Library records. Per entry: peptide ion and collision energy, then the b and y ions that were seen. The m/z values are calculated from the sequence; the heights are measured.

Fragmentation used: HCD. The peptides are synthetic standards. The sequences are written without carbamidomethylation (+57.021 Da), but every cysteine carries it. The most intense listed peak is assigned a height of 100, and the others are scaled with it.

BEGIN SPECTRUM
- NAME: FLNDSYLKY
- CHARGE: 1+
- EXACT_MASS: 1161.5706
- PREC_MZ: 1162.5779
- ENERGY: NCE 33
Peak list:
• 310.176:100 (y2)
• 261.160:73 (b2)
• 490.230:71 (b4)
• 577.262:57 (b5)
• 375.203:46 (b3)
• 423.260:34 (y3)
• 740.325:32 (b6)
• 673.356:24 (y5)
• 586.324:21 (y4)
• 902.425:15 (y7)
• 788.383:14 (y6)
• 853.409:13 (b7)
• 1015.509:6 (y8)
• 981.504:6 (b8)
END SPECTRUM

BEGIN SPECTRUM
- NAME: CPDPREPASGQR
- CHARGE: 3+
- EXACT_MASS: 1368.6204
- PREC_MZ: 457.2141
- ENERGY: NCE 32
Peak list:
• 499.262:100 (y9^2+)
• 373.118:9 (b3)
• 175.119:7 (y1)
• 447.231:6 (y4)
• 615.321:5 (y6)
• 605.302:4 (y11^2+)
• 518.268:2 (y5)
• 744.363:2 (y7)
• 258.091:2 (b2)
• 556.776:1 (y10^2+)
• 360.199:1 (y3)
• 303.178:1 (y2)
• 755.314:1 (b6)
END SPECTRUM

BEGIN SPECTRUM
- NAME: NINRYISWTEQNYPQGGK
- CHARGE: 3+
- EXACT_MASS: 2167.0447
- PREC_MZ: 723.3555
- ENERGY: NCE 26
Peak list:
• 486.267:100 (y5)
• 774.426:45 (b6)
• 1020.474:42 (y9)
• 763.373:41 (y7)
• 891.432:39 (y8)
• 861.458:38 (b7)
• 1047.537:37 (b8)
• 261.156:30 (y3)
• 649.330:29 (y6)
• 1121.522:24 (y10)
• 970.966:18 (y16^2+)
• 841.900:17 (b13^2+)
• 1148.585:16 (b9)
• 1277.627:15 (b10)
• 661.342:13 (b5)
• 574.796:10 (b9^2+)
• 228.134:9 (b2)
• 760.368:8 (b12^2+)
• 1011.477:8 (b17^2+)
• 561.265:7 (y10^2+)
• 654.304:7 (y11^2+)
• 204.134:4 (y2)
• 446.220:4 (y8^2+)
• 703.347:4 (b11^2+)
• 147.113:4 (y1)
• 389.214:3 (y4)
• 1394.634:2 (y12)
• 890.426:2 (b14^2+)
END SPECTRUM

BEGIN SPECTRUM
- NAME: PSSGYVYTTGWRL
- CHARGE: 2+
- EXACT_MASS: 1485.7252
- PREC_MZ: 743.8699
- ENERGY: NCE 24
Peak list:
• 896.462:100 (y7)
• 995.531:60 (y8)
• 733.399:51 (y6)
• 591.277:45 (b6)
• 1302.648:45 (y11)
• 492.209:43 (b5)
• 185.092:36 (b2)
• 1389.680:29 (y12)
• 632.352:22 (y5)
• 1215.616:19 (y10)
• 678.323:19 (b12^2+)
• 1158.594:17 (y9)
• 531.304:17 (y4)
• 754.341:16 (b7)
• 272.124:13 (b3)
• 329.146:13 (b4)
• 288.203:10 (y2)
• 855.388:5 (b8)
• 474.282:5 (y3)
• 956.436:3 (b9)
• 695.344:2 (y12^2+)
• 651.828:2 (y11^2+)
• 1199.537:2 (b11)
• 1013.457:1 (b10)
• 132.102:1 (y1)
END SPECTRUM

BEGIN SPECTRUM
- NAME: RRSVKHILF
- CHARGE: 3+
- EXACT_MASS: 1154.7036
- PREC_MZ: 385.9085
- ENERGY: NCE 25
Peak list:
• 439.278:100 (b7^2+)
• 495.820:35 (b8^2+)
• 166.086:25 (y1)
• 382.736:24 (b6^2+)
• 279.170:14 (y2)
• 314.206:3 (b5^2+)
• 627.405:2 (b5)
END SPECTRUM

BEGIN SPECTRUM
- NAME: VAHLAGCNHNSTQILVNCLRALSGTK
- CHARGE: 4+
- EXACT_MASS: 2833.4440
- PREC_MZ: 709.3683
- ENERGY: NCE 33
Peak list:
• 308.172:100 (b3)
• 709.376:93 (y19^3+)
• 805.406:66 (y22^3+)
• 843.100:50 (y23^3+)
• 880.988:29 (y16^2+)
• 147.113:29 (y1)
• 837.472:28 (y15^2+)
• 781.727:26 (y21^3+)
• 421.256:21 (b4)
• 1119.594:19 (y10)
• 666.377:18 (y12^2+)
• 938.009:17 (y17^2+)
• 722.919:17 (y13^2+)
• 844.097:16 (b23^3+)
• 695.818:16 (b13^2+)
• 609.835:16 (y11^2+)
• 1218.662:15 (y11)
• 392.214:14 (y4)
• 537.749:11 (b10^2+)
• 492.293:11 (b5)
• 786.948:11 (y14^2+)
• 671.362:11 (y18^3+)
• 823.388:11 (b8)
• 560.301:10 (y10^2+)
• 1331.746:9 (y12)
• 888.787:9 (y24^3+)
• 171.113:9 (b2)
• 752.360:9 (b14^2+)
• 305.182:8 (y3)
• 1006.539:8 (y18^2+)
• 912.466:8 (y25^3+)
• 248.160:7 (y2)
• 762.720:6 (y20^3+)
• 1005.551:5 (y9)
• 480.727:4 (b9^2+)
• 631.788:4 (b12^2+)
• 503.279:4 (y9^2+)
• 581.265:4 (b11^2+)
• 423.264:3 (y8^2+)
END SPECTRUM

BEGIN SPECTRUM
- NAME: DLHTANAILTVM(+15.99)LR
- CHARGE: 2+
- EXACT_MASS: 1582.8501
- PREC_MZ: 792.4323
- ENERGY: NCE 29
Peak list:
• 366.177:100 (b3)
• 175.119:61 (y1)
• 1117.640:60 (y10)
• 467.225:60 (b4)
• 678.377:60 (y12^2+)
• 1218.688:54 (y11)
• 1046.603:51 (y9)
• 861.523:31 (y7)
• 748.439:26 (y6)
• 723.342:24 (b7)
• 836.426:22 (b8)
• 538.262:21 (b5)
• 229.118:19 (b2)
• 635.354:18 (y5)
• 932.560:17 (y8)
END SPECTRUM

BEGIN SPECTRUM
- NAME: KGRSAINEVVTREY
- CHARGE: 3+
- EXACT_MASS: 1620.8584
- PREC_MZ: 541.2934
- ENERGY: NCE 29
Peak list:
• 428.735:100 (b8^2+)
• 667.341:97 (y5)
• 478.270:62 (b9^2+)
• 568.273:53 (y4)
• 766.409:29 (y6)
• 364.214:21 (b7^2+)
• 856.464:15 (b8)
• 307.193:14 (b6^2+)
• 613.378:13 (b6)
• 182.081:12 (y1)
• 334.174:11 (y5^2+)
• 895.452:10 (y7)
• 747.389:9 (y13^2+)
• 527.804:9 (b10^2+)
• 467.225:8 (y3)
• 727.421:6 (b7)
• 1009.495:5 (y8)
• 500.294:4 (b5)
• 955.532:4 (b9)
• 383.708:3 (y6^2+)
• 720.900:3 (b13^2+)
• 656.378:2 (b12^2+)
• 250.651:2 (b5^2+)
• 597.312:2 (y10^2+)
• 505.251:1 (y8^2+)
• 311.124:1 (y2)
• 578.328:1 (b11^2+)
• 284.640:1 (y4^2+)
• 718.878:1 (y12^2+)
• 448.230:1 (y7^2+)
• 186.124:1 (b2)
• 171.616:1 (b3^2+)
END SPECTRUM

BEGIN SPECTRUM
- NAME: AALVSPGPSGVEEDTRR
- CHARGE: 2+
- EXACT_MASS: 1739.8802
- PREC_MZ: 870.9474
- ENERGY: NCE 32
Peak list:
• 650.318:100 (y12^2+)
• 256.166:62 (b3)
• 693.834:52 (y13^2+)
• 432.268:45 (y3)
• 175.119:26 (y1)
• 743.368:21 (y14^2+)
• 1299.629:20 (y12)
• 799.910:17 (y15^2+)
• 355.234:17 (b4)
• 1386.661:13 (y13)
• 573.281:11 (y10^2+)
• 676.337:10 (y5)
• 547.295:9 (y4)
• 442.266:9 (b5)
• 601.792:4 (y11^2+)
• 143.081:4 (b2)
• 1309.627:3 (b14)
• 1145.555:3 (y10)
• 1202.576:3 (y11)
• 835.429:2 (y16^2+)
• 481.239:2 (y8^2+)
END SPECTRUM

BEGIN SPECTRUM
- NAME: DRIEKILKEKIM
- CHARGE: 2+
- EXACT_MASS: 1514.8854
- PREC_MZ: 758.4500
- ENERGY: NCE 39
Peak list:
• 996.620:100 (b8)
• 642.357:85 (b5)
• 868.525:76 (b7)
• 755.441:73 (b6)
• 514.262:61 (b4)
• 627.382:59 (b10^2+)
• 563.335:54 (b9^2+)
• 683.924:50 (b11^2+)
• 498.814:45 (b8^2+)
• 1125.663:42 (b9)
• 391.237:31 (y3)
• 272.135:22 (b2)
• 263.142:19 (y2)
• 150.058:13 (y1)
• 378.224:11 (b6^2+)
• 520.280:7 (y4)
• 434.766:6 (b7^2+)
• 385.219:6 (b3)
• 1253.758:6 (b10)
END SPECTRUM

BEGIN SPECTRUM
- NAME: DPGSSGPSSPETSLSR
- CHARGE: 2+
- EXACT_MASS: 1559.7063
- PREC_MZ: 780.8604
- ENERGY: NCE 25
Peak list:
• 789.410:100 (y7)
• 1060.527:87 (y10)
• 1117.548:68 (y11)
• 501.194:61 (b6)
• 1204.580:48 (y12)
• 357.140:45 (b4)
• 723.347:43 (y15^2+)
• 444.173:31 (b5)
• 876.442:28 (y8)
• 674.821:23 (y14^2+)
• 262.151:21 (y2)
• 530.767:12 (y10^2+)
• 559.278:10 (y11^2+)
• 1348.634:10 (y14)
• 1299.570:9 (b14)
• 270.108:9 (b3)
• 213.087:9 (b2)
• 685.279:8 (b8)
• 602.794:8 (y12^2+)
• 563.315:7 (y5)
• 375.235:6 (y3)
END SPECTRUM